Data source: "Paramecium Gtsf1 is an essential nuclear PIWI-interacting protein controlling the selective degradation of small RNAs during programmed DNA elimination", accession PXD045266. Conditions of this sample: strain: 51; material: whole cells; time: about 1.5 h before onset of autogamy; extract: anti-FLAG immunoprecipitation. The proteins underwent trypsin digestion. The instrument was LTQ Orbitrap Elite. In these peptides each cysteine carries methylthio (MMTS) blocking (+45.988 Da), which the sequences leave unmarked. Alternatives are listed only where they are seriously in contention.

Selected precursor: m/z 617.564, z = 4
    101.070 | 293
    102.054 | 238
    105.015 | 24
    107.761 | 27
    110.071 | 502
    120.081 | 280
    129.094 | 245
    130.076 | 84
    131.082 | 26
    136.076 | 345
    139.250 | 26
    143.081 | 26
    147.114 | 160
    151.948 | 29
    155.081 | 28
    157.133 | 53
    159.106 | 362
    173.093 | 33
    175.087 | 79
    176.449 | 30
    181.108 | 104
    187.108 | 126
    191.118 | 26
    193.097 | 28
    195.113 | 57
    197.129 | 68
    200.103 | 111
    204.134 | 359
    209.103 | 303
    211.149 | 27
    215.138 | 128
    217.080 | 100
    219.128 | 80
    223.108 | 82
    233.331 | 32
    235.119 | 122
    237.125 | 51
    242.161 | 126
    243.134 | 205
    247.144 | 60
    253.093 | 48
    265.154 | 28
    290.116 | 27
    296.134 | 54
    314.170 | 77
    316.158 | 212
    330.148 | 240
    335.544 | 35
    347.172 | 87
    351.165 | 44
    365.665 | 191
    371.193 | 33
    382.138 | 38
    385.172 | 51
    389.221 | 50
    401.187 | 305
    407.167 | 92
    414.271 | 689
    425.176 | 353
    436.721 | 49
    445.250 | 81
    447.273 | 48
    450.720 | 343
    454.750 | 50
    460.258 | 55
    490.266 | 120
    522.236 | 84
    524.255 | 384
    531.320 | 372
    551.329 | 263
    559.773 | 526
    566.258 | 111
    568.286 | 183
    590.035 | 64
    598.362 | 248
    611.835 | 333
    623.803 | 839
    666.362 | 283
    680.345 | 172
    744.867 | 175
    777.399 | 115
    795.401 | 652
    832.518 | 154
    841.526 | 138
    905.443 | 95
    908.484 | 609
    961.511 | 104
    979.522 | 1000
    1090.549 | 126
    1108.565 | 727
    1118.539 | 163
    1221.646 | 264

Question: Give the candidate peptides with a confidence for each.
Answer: HASEPHAAVFAQLEALEDHPLGK (confident, 99%)

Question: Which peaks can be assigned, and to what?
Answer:
ion	m/z
Imm-Q	101.070
Imm-E	102.054
Imm-H	110.071
Imm-F	120.081
AA internal	143.081
y1	147.114
a2	181.108
y2-17	187.108
AQ internal	200.103
y2	204.134
b2	209.103
LE-28 internal	215.138
PH internal	235.119
LE internal	243.134
VF internal	247.144
DH internal	253.093
b3	296.134
LEA internal	314.170
b6^2	330.148
FAQ internal	347.172
b7^2	365.665
QLE internal	371.193
EDH internal	382.138
ASEP internal	385.172
AAVF internal	389.221
b8^2	401.187
b4-18	407.167
y4	414.271
b4	425.176
b9^2	450.720
y8^2	454.750
FAQL internal	460.258
y9^2	490.266
b5	522.236
b10^2	524.255
y5	551.329
b11^2	559.773
b12^2	623.803
y6	666.362
b13^2	680.345
b14^2	744.867
y22^3	777.399
y7	795.401
y8	908.484
y9-18	961.511
y9	979.522
y10-18	1090.549
y10	1108.565
b11	1118.539
y11	1221.646